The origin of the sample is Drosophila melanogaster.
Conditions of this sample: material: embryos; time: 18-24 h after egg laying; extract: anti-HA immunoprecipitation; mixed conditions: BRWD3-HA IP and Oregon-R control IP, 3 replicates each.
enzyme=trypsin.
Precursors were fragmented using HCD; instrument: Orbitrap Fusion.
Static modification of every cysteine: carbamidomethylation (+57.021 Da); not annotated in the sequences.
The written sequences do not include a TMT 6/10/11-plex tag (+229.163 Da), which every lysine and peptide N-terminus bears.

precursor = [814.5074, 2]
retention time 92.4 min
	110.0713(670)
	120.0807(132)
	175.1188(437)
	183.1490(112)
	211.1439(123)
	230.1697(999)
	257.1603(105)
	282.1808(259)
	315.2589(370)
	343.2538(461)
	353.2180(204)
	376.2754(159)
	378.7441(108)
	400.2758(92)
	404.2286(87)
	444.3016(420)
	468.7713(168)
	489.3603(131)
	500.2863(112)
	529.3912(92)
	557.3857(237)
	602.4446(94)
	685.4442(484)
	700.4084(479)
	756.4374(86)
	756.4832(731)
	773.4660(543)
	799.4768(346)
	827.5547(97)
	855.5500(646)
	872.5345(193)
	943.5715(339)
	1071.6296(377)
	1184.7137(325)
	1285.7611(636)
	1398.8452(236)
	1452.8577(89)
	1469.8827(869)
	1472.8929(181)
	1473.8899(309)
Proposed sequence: LTLQAVPLAAFVR
Posterior probability: 0.99
Alternative assignments: n/a
Mods: only the fixed ones
Formula: C74[13C]4H131N18[15N]O18
Monoisotopic mass: 1627.0024 Da
Precursor mass error: -1.3 ppm
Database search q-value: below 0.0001
Protein match: Chorion peroxidase (Pxt, Q9VEG6)
Measured neutral mass: 1627.000 Da
Order not fixed by the main ion series: P7-V12
Labelled peaks: 120.0807 [immonium F], 175.1188 [y1], 183.1490 [int. PL-CO], 211.1439 [int. PL], 230.1697 [tag ion], 257.1603 [y2-NH3], 282.1808 [int. PLA], 315.2589 [a1], 343.2538 [b1], 353.2180 [int. PLAA], 404.2286 [y3-NH3], 444.3016 [b2], 500.2863 [int. PLAAF], 529.3912 [a3], 557.3857 [b3], 685.4442 [b4], 756.4374 [y7-NH3], 756.4832 [b5], 773.4660 [y7], 827.5547 [a6], 855.5500 [b6], 872.5345 [y8], 943.5715 [y9], 1071.6296 [y10], 1184.7137 [y11], 1285.7611 [y12]